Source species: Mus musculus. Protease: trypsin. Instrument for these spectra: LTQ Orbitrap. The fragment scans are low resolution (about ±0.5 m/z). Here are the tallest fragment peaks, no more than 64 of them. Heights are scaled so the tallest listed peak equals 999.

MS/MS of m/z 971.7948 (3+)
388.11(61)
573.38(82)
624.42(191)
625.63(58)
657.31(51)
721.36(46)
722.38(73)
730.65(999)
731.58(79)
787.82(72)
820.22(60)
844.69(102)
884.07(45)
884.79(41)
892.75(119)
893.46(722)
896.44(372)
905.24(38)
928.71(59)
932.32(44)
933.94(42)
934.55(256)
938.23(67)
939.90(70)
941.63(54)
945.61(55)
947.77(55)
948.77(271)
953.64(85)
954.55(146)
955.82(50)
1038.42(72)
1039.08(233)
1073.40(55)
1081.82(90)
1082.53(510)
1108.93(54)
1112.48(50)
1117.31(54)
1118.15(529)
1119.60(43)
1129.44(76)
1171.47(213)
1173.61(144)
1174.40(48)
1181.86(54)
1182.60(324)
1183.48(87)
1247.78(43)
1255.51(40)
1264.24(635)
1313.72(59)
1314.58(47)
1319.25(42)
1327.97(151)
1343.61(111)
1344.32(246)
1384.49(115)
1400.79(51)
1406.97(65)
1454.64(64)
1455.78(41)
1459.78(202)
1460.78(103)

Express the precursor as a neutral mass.
2912.363 Da, the result of (m/z minus 1.00728) times 3.

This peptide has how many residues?
It has 24 residues.

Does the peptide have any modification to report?
Yes, as follows: carbamidomethylation on C3 and carbamidomethylation on C16.

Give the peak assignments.
y5 at 573.38, y9 at 1119.60, y10 at 1247.78, y10^2+ at 624.42, y12 at 1459.78, y12^2+ at 730.65, y13^2+ at 787.82, y15^2+ at 893.46, y18^2+ at 1082.53, y22^2+ at 1343.61, y22^3+ at 896.44, y23^2+ at 1400.79, y23^3+ at 934.55, b3 at 388.11, b9 at 1129.44, b12 at 1454.64, b19^2+ at 1171.47, b22^2+ at 1327.97, b23^2+ at 1384.49, y8-H2O at 941.63, b9-NH3 at 1112.48, y14^2+ or y7 at 844.69, b12 isotope at 1455.78, y12 isotope at 1460.78

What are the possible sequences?
INC(cam)YEASYQPLDPDKC(cam)DRDLSLIK
Est. probability: 99%
Alternatives: nothing close

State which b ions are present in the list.
b3, b9, b12, b19, b22 and b23.